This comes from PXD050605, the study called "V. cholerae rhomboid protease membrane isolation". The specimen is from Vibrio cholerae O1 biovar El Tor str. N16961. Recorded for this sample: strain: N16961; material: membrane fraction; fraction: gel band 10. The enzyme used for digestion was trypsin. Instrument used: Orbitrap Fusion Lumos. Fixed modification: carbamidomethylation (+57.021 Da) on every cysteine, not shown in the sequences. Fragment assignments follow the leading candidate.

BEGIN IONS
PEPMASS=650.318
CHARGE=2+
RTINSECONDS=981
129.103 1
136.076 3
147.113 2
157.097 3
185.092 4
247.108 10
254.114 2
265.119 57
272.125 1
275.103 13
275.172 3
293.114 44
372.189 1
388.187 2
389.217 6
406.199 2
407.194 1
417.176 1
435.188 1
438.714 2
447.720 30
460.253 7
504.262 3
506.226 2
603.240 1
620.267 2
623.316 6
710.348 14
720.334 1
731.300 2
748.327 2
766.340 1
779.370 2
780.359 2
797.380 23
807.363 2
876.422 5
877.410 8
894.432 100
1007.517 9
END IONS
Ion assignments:
129.10 → y1-H2O
136.08 → Imm-Y
147.11 → y1
157.10 → internal PS-CO
185.09 → internal PS
254.11 → internal PSS-H2O
265.12 → a2
272.13 → internal PSS
275.10 → b2-H2O
275.17 → y3
293.11 → b2
372.19 → y4-NH3
388.19 → b3-H2O
389.22 → y4
406.20 → b3
435.19 → internal PSSY
438.71 → y9-H2O(2+)
447.72 → y9(2+)
460.25 → y5
504.26 → y10(2+)
506.23 → internal PSSYA
620.27 → internal PSSYAN
623.32 → y6
710.35 → y7
779.37 → y8-H2O
780.36 → y8-NH3
797.38 → y8
876.42 → y9-H2O
877.41 → y9-NH3
894.43 → y9
1007.52 → y10
Ranked matches:
  EYLPSSYANGAK, probable
Calculated monoisotopic mass: 1298.6143 Da | Backbone bonds with an ion: 9 of 11 | Protein match: Aldehyde-alcohol dehydrogenase (VC_2033, Q9KQG5) | Protein positions: 683-694 | Organism: Vibrio cholerae | Neutral mass: 1298.621 Da | Order not shown by the fragments: E1-Y2, G10-A11